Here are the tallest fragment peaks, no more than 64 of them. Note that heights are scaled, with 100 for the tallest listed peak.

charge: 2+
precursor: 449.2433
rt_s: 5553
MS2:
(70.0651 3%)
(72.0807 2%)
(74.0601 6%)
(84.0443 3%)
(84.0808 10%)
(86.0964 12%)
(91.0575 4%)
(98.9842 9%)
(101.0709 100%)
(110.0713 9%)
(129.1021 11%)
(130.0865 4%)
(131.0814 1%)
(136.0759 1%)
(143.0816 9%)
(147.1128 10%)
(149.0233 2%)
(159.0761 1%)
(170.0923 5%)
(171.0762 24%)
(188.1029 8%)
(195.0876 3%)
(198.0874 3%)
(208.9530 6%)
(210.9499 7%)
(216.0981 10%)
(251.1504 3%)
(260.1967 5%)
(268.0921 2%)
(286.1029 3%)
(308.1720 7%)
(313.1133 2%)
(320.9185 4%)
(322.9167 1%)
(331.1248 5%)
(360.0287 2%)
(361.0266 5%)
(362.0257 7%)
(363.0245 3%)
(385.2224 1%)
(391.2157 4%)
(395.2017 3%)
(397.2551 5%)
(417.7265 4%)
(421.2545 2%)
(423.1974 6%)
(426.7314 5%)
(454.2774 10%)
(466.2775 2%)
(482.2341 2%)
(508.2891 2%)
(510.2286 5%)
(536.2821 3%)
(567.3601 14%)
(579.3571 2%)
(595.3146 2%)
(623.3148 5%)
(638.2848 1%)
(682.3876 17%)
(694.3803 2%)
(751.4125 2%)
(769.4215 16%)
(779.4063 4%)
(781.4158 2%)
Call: (+57.02)-ASDLGHLK (confidence 80%)
Fragment matches: imm. K-NH3 84.0808; imm. L/I 86.0964; a1 101.0709; imm. H 110.0713; y1-H2O 129.1021; y1-NH3 130.0865; y1 147.1128; a2 188.1029; GH internal 195.0876; b2-H2O 198.0874; b2 216.0981; HL internal 251.1504; y2 260.1967; LGH internal 308.1720; b3-H2O 313.1133; b3 331.1248; y3 397.2551; LGHL internal 421.2545; DLGH internal 423.1974; y4 454.2774; y5 567.3601; b6 638.2848; y6 682.3876; y7-H2O 751.4125; y7 769.4215

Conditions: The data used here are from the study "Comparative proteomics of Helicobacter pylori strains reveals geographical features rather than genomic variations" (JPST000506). Recorded for this sample: organism: Helicobacter pylori. Digestion of the proteins employed trypsin.